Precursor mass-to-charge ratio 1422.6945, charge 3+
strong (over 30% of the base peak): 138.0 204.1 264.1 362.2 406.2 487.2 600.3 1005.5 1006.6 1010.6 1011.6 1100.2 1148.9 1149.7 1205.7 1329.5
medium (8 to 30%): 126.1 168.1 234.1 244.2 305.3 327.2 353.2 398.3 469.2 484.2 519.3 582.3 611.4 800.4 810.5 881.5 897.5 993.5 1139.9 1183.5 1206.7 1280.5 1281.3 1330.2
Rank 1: unknown

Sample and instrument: Source species: Homo sapiens. The sample: material: fresh frozen brain tissue; clinical group: normal brain. Note that the instrument was Orbitrap Fusion Lumos. Fragment tolerance: 0.5 m/z.